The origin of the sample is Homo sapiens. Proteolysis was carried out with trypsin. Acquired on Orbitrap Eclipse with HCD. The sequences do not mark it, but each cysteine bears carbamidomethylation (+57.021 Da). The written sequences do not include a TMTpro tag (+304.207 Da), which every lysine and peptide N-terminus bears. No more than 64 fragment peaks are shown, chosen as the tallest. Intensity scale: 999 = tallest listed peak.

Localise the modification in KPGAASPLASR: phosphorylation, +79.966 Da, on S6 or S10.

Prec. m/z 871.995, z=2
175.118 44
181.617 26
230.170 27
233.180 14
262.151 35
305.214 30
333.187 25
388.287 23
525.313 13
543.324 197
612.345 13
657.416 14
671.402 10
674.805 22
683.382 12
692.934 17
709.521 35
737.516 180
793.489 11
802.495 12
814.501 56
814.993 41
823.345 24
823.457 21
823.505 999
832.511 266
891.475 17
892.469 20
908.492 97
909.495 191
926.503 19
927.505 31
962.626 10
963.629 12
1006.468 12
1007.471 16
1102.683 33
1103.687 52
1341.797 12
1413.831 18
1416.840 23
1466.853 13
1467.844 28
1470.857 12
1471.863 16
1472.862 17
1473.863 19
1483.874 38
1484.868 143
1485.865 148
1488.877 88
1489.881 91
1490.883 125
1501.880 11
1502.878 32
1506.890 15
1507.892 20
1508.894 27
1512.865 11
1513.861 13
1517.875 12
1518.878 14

Answer: S6 (KPGAAS[Phospho]PLASR). The fragment evidence, y2 at 262.151, y3 at 333.187 and y5 at 543.324, agrees with S6 but not with S10.

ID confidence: very strong, 99%
Peak annotations: y1 at 175.118, y2 at 262.151, whole tag at 305.214, y3 at 333.187, y5-H2O at 525.313, y5 at 543.324, y6-H3PO4 at 612.345, y7-H3PO4 at 683.382, a1 at 709.521, b1 at 737.516, y10-H3PO4 at 908.492, b4 at 962.626, b4 13C at 963.629, y10 at 1006.468, b6-H3PO4 at 1102.683